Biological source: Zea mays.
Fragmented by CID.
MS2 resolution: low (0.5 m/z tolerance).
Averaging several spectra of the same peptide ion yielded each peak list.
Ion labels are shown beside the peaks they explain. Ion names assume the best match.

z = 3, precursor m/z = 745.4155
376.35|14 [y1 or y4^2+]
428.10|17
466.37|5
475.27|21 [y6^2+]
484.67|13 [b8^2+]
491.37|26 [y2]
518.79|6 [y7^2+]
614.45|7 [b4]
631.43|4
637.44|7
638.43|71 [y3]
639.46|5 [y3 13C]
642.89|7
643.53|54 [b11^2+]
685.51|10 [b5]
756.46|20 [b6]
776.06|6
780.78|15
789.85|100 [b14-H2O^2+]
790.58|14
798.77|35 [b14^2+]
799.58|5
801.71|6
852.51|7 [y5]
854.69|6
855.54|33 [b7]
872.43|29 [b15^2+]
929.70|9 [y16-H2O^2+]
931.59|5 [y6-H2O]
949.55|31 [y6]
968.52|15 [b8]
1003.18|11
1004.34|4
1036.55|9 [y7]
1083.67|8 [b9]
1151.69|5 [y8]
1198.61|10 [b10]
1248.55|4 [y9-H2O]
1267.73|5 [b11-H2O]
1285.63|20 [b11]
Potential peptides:
1. (tmt)-EAALAAVLDDSPTIFDK(tmt) - 99%
PTMs: a TMT 6/10/11-plex tag on the N-terminus and a TMT 6/10/11-plex tag on K17 | Elemental formula: C95[13C]8H166N20[15N]2O32 | Calculated mass: 2233.2248 Da | Intensity explained: 84%